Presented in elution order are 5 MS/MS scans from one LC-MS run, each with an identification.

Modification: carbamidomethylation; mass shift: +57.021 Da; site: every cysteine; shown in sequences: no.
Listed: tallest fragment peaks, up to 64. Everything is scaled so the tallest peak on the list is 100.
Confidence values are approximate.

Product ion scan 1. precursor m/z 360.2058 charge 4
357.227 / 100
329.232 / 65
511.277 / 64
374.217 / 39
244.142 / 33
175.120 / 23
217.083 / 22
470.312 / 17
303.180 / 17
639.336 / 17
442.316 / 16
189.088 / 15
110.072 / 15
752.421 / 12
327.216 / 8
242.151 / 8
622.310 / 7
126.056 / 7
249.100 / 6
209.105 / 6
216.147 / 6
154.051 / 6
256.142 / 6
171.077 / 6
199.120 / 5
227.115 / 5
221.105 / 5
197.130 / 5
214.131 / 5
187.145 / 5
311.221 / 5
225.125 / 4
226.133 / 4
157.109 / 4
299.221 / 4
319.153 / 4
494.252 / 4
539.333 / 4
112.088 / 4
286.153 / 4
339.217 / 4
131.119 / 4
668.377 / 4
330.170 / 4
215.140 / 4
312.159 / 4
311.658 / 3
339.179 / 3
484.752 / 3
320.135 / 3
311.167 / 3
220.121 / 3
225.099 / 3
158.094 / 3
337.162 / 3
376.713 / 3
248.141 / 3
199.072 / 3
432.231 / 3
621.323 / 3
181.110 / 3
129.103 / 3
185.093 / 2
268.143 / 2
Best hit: RSLLSELQHAQR
Chance of being right: 99%
Mass error: +6.4 ppm
Measured neutral mass: 1436.794 Da
Order not shown by the fragments: R1-S2, S5-E6
Labelled peaks:
357.227 / 100 [b3]
329.232 / 65 [a3]
511.277 / 64 [y4]
374.217 / 39 [y3]
244.142 / 33 [b2]
175.120 / 23 [y1]
217.083 / 22 [int(SE)]
470.312 / 17 [b4]
303.180 / 17 [y2]
639.336 / 17 [y5]
442.316 / 16 [a4]
189.088 / 15 [int(SE-CO)]
110.072 / 15 [immonium H]
752.421 / 12 [y6]
327.216 / 8 [unassigned]
242.151 / 8 [int(LQ)]
622.310 / 7 [y5-NH3]
126.056 / 7 [unassigned]
249.100 / 6 [unassigned]
209.105 / 6 [int(HA)]
216.147 / 6 [a2]
154.051 / 6 [unassigned]
256.142 / 6 [y4++]
171.077 / 6 [unassigned]
199.120 / 5 [unassigned]
227.115 / 5 [b2-NH3]
221.105 / 5 [unassigned]
197.130 / 5 [unassigned]
214.131 / 5 [unassigned]
187.145 / 5 [unassigned]
311.221 / 5 [unassigned]
225.125 / 4 [unassigned]
226.133 / 4 [b2-H2O]
157.109 / 4 [y1-H2O]
299.221 / 4 [unassigned]
319.153 / 4 [unassigned]
494.252 / 4 [y4-NH3]
539.333 / 4 [b5-H2O]
112.088 / 4 [immonium R-NH3]
286.153 / 4 [y2-NH3]
339.217 / 4 [b3-H2O]
131.119 / 4 [unassigned]
668.377 / 4 [b6-H2O]
330.170 / 4 [int(LSE)]
215.140 / 4 [unassigned]
312.159 / 4 [int(LSE-H2O)]
311.658 / 3 [y5-NH3++]
339.179 / 3 [unassigned]
484.752 / 3 [y8++]
320.135 / 3 [unassigned]
311.167 / 3 [unassigned]
220.121 / 3 [unassigned]
225.099 / 3 [unassigned]
158.094 / 3 [y1-NH3]
337.162 / 3 [int(QHA)]
376.713 / 3 [y6++]
248.141 / 3 [unassigned]
199.072 / 3 [int(SE-H2O)]
432.231 / 3 [y7-H2O++]
621.323 / 3 [unassigned]
181.110 / 3 [int(HA-CO)]
129.103 / 3 [unassigned]
185.093 / 2 [unassigned]
268.143 / 2 [unassigned]

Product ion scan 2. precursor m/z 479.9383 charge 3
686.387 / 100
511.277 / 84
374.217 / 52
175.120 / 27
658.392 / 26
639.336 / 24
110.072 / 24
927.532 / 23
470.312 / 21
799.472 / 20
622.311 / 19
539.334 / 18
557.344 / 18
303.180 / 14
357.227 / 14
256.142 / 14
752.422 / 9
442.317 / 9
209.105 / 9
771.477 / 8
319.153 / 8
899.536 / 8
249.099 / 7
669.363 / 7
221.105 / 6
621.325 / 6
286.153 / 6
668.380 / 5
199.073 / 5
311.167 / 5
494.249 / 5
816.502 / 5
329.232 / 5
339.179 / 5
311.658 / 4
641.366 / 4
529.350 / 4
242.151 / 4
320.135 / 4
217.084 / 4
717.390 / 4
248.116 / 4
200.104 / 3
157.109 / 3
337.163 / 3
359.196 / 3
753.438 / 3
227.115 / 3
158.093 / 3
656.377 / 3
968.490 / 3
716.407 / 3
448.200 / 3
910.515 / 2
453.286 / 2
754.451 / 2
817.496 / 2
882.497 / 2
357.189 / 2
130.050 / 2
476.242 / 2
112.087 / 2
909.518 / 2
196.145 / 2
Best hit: RSLLSELQHAQR
Chance of being right: 99%
Mass error: +5.7 ppm
Measured neutral mass: 1436.793 Da
Order not shown by the fragments: R1-L3
Labelled peaks:
686.387 / 100 [b6]
511.277 / 84 [y4]
374.217 / 52 [y3]
175.120 / 27 [y1]
658.392 / 26 [a6]
639.336 / 24 [y5]
110.072 / 24 [immonium H]
927.532 / 23 [b8]
470.312 / 21 [b4]
799.472 / 20 [b7]
622.311 / 19 [y5-NH3]
539.334 / 18 [b5-H2O]
557.344 / 18 [b5]
303.180 / 14 [y2]
357.227 / 14 [b3]
256.142 / 14 [y4++]
752.422 / 9 [y6]
442.317 / 9 [a4]
209.105 / 9 [int(HA)]
771.477 / 8 [a7]
319.153 / 8 [unassigned]
899.536 / 8 [a8]
249.099 / 7 [unassigned]
669.363 / 7 [b6-NH3]
221.105 / 6 [unassigned]
621.325 / 6 [unassigned]
286.153 / 6 [y2-NH3]
668.380 / 5 [b6-H2O]
199.073 / 5 [int(SE-H2O)]
311.167 / 5 [unassigned]
494.249 / 5 [y4-NH3]
816.502 / 5 [unassigned]
329.232 / 5 [a3]
339.179 / 5 [unassigned]
311.658 / 4 [y5-NH3++]
641.366 / 4 [unassigned]
529.350 / 4 [a5]
242.151 / 4 [int(LQ)]
320.135 / 4 [unassigned]
217.084 / 4 [int(SE)]
717.390 / 4 [unassigned]
248.116 / 4 [unassigned]
200.104 / 3 [int(AQ)]
157.109 / 3 [y1-H2O]
337.163 / 3 [int(QHA)]
359.196 / 3 [unassigned]
753.438 / 3 [unassigned]
227.115 / 3 [b2-NH3]
158.093 / 3 [y1-NH3]
656.377 / 3 [unassigned]
968.490 / 3 [y8]
716.407 / 3 [unassigned]
448.200 / 3 [unassigned]
910.515 / 2 [b8-H2O 13C]
453.286 / 2 [b4-NH3]
754.451 / 2 [unassigned]
817.496 / 2 [unassigned]
882.497 / 2 [unassigned]
357.189 / 2 [y3-NH3]
130.050 / 2 [unassigned]
476.242 / 2 [y8-NH3++]
112.087 / 2 [immonium R-NH3]
909.518 / 2 [b8-H2O]
196.145 / 2 [unassigned]

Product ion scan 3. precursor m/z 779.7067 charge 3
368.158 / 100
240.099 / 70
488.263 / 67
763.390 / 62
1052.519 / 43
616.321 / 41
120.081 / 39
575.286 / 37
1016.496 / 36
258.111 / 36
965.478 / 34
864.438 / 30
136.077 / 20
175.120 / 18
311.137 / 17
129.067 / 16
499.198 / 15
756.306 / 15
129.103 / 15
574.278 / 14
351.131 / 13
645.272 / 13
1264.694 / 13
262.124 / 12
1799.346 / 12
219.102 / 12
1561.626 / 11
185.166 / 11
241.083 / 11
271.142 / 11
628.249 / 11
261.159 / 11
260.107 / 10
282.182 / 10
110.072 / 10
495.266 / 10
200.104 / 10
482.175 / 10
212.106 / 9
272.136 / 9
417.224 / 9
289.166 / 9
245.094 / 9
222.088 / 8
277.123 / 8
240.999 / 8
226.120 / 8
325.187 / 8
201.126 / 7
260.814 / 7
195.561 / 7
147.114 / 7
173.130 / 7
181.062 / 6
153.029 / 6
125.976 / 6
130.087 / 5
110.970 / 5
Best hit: EQQMQEQAAQLSTTFQAQNR
Chance of being right: 99%
Mass error: +7.2 ppm
Measured neutral mass: 2336.098 Da
Order not shown by the fragments: E1-Q2, Q3-Q5, E6-L11
Labelled peaks:
368.158 / 100 [b3-H2O]
240.099 / 70 [b2-H2O]
488.263 / 67 [y4]
763.390 / 62 [y6]
1052.519 / 43 [y9]
616.321 / 41 [y5]
120.081 / 39 [immonium F]
575.286 / 37 [unassigned]
1016.496 / 36 [unassigned]
258.111 / 36 [b2]
965.478 / 34 [y8]
864.438 / 30 [y7]
136.077 / 20 [unassigned]
175.120 / 18 [y1]
311.137 / 17 [unassigned]
129.067 / 16 [unassigned]
499.198 / 15 [b4-H2O]
756.306 / 15 [b6-H2O]
129.103 / 15 [unassigned]
574.278 / 14 [unassigned]
351.131 / 13 [unassigned]
645.272 / 13 [b5]
1264.694 / 13 [unassigned]
262.124 / 12 [unassigned]
1799.346 / 12 [unassigned]
219.102 / 12 [unassigned]
1561.626 / 11 [unassigned]
185.166 / 11 [unassigned]
241.083 / 11 [b2-NH3]
271.142 / 11 [int(QAA)]
628.249 / 11 [b5-NH3]
261.159 / 11 [unassigned]
260.107 / 10 [int(QM)]
282.182 / 10 [unassigned]
110.072 / 10 [unassigned]
495.266 / 10 [unassigned]
200.104 / 10 [int(QA)]
482.175 / 10 [unassigned]
212.106 / 9 [unassigned]
272.136 / 9 [y2-NH3]
417.224 / 9 [y3]
289.166 / 9 [y2]
245.094 / 9 [unassigned]
222.088 / 8 [unassigned]
277.123 / 8 [unassigned]
240.999 / 8 [unassigned]
226.120 / 8 [unassigned]
325.187 / 8 [unassigned]
201.126 / 7 [int(LS)]
260.814 / 7 [unassigned]
195.561 / 7 [unassigned]
147.114 / 7 [unassigned]
173.130 / 7 [int(LS-CO)]
181.062 / 6 [unassigned]
153.029 / 6 [unassigned]
125.976 / 6 [unassigned]
130.087 / 5 [unassigned]
110.970 / 5 [unassigned]

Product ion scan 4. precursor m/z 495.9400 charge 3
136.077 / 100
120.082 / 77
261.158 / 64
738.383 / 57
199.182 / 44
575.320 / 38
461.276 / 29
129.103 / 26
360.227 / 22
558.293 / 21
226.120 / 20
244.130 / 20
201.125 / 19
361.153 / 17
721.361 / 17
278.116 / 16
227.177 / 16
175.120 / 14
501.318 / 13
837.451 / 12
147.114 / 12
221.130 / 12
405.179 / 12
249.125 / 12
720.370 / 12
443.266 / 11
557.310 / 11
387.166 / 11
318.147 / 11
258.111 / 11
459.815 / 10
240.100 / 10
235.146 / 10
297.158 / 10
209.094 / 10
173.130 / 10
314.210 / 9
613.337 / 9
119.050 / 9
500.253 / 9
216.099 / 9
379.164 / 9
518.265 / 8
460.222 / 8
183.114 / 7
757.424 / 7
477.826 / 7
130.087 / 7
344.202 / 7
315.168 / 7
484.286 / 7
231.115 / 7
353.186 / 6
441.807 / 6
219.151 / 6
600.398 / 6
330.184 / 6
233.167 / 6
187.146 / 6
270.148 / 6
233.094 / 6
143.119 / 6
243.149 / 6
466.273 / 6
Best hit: LLSSTFVYNTVNK
Chance of being right: 99%
Mass error: +7.2 ppm
Measured neutral mass: 1484.798 Da
Order not shown by the fragments: S4-F6
Labelled peaks:
136.077 / 100 [immonium Y]
120.082 / 77 [immonium F]
261.158 / 64 [y2]
738.383 / 57 [y6]
199.182 / 44 [a2]
575.320 / 38 [y5]
461.276 / 29 [y4]
129.103 / 26 [y1-H2O]
360.227 / 22 [y3]
558.293 / 21 [y5-NH3]
226.120 / 20 [unassigned]
244.130 / 20 [y2-NH3]
201.125 / 19 [int(LS)]
361.153 / 17 [int(YNT-H2O)]
721.361 / 17 [y6-NH3]
278.116 / 16 [int(YN)]
227.177 / 16 [b2]
175.120 / 14 [unassigned]
501.318 / 13 [unassigned]
837.451 / 12 [y7]
147.114 / 12 [y1]
221.130 / 12 [int(TF-CO)]
405.179 / 12 [unassigned]
249.125 / 12 [int(TF)]
720.370 / 12 [y6-H2O]
443.266 / 11 [y4-H2O]
557.310 / 11 [y5-H2O]
387.166 / 11 [unassigned]
318.147 / 11 [unassigned]
258.111 / 11 [unassigned]
459.815 / 10 [unassigned]
240.100 / 10 [unassigned]
235.146 / 10 [unassigned]
297.158 / 10 [int(NTV-H2O)]
209.094 / 10 [unassigned]
173.130 / 10 [int(LS-CO)]
314.210 / 9 [b3]
613.337 / 9 [unassigned]
119.050 / 9 [unassigned]
500.253 / 9 [unassigned]
216.099 / 9 [int(NT)]
379.164 / 9 [int(YNT)]
518.265 / 8 [unassigned]
460.222 / 8 [unassigned]
183.114 / 7 [int(LS-H2O)]
757.424 / 7 [unassigned]
477.826 / 7 [unassigned]
130.087 / 7 [y1-NH3]
344.202 / 7 [unassigned]
315.168 / 7 [int(NTV)]
484.286 / 7 [b5-H2O]
231.115 / 7 [int(TF-H2O)]
353.186 / 6 [unassigned]
441.807 / 6 [unassigned]
219.151 / 6 [unassigned]
600.398 / 6 [unassigned]
330.184 / 6 [unassigned]
233.167 / 6 [unassigned]
187.146 / 6 [unassigned]
270.148 / 6 [unassigned]
233.094 / 6 [unassigned]
143.119 / 6 [unassigned]
243.149 / 6 [y2-H2O]
466.273 / 6 [unassigned]

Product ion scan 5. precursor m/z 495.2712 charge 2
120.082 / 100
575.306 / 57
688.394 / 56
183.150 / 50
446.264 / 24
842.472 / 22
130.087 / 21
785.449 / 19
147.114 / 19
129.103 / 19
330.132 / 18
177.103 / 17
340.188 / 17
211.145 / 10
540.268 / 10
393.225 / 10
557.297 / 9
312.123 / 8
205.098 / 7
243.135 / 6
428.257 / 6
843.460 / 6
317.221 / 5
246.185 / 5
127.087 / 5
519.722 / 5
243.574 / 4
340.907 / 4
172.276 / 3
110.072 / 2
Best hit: FGPLEEAVK
Chance of being right: 99%
Mass error: +4.9 ppm
Measured neutral mass: 988.528 Da
Order not shown by the fragments: none
Labelled peaks:
120.082 / 100 [immonium F]
575.306 / 57 [y5]
688.394 / 56 [y6]
183.150 / 50 [int(PL-CO)]
446.264 / 24 [y4]
842.472 / 22 [y8]
130.087 / 21 [y1-NH3]
785.449 / 19 [y7]
147.114 / 19 [y1]
129.103 / 19 [y1-H2O]
330.132 / 18 [int(EEA)]
177.103 / 17 [a2]
340.188 / 17 [int(PLE)]
211.145 / 10 [int(PL)]
540.268 / 10 [int(PLEEA)]
393.225 / 10 [y7++]
557.297 / 9 [y5-H2O]
312.123 / 8 [int(EEA-H2O)]
205.098 / 7 [b2]
243.135 / 6 [int(LE)]
428.257 / 6 [y4-H2O]
843.460 / 6 [unassigned]
317.221 / 5 [y3]
246.185 / 5 [y2]
127.087 / 5 [unassigned]
519.722 / 5 [unassigned]
243.574 / 4 [unassigned]
340.907 / 4 [unassigned]
172.276 / 3 [unassigned]
110.072 / 2 [unassigned]

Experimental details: Organism of origin: Homo sapiens. Fragmentation mode: HCD.